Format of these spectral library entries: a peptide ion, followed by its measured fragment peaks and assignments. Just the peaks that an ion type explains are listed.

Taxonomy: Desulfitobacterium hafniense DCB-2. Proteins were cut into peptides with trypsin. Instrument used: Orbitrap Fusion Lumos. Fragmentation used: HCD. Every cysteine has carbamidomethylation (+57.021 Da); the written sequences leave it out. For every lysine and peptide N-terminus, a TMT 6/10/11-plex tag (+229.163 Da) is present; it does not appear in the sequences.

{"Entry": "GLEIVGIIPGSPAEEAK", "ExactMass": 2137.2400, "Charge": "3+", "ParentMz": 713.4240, "mass": [141.103, 155.082, 169.098, 224.104, 230.171, 242.115, 287.193, 298.141, 372.283, 376.278, 400.278, 410.205, 427.185, 437.250, 447.316, 501.327, 529.322, 557.804, 558.348, 576.359, 614.411, 624.395, 642.406, 687.391, 705.402, 741.475, 776.439, 798.496, 873.492, 883.586, 911.581, 960.525, 1017.546, 1024.665, 1096.589, 1114.599], "rel": [5, 10, 6, 2, 10, 11, 2, 5, 3, 14, 4, 2, 3, 8, 21, 4, 34, 4, 2, 18, 7, 2, 38, 3, 18, 20, 14, 100, 26, 13, 39, 4, 7, 10, 3, 33], "ion": ["int. PA-CO", "int. PG", "int. PA", "int. PGS-H2O", "cleaved tag", "int. PGS", "b1", "int. PAE", "a2", "y1", "b2", "int. PGSPA", "int. PAEE", "y6++", "y2", "a3", "b3", "y9++", "y3-H2O", "y3", "a4", "b4-H2O", "b4", "y4-H2O", "y4", "b5", "y5", "b6", "y6", "a7", "b7", "y7", "y8", "b8", "y9-H2O", "y9"]}
ID confidence: secure

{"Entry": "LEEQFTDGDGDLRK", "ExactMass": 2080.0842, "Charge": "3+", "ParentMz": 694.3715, "mass": [120.081, 230.172, 315.262, 323.236, 343.257, 376.279, 409.261, 444.305, 472.301, 495.286, 515.354, 573.349, 601.344, 628.439, 645.466, 701.409, 729.404, 800.489, 817.516, 848.479, 876.473, 989.565, 1092.550, 1264.599, 1436.649], "rel": [10, 65, 12, 100, 15, 25, 30, 5, 20, 33, 10, 7, 22, 7, 12, 7, 24, 4, 6, 4, 8, 7, 13, 7, 7], "ion": ["F immonium", "cleaved tag", "a1", "y3++", "b1", "y1", "y5++", "a2", "b2", "y7++", "y2-NH3", "a3", "b3", "y3-NH3", "y3", "a4", "b4", "y5-NH3", "y5", "a5", "b5", "y7", "b7", "b9", "b11"]}
ID confidence: secure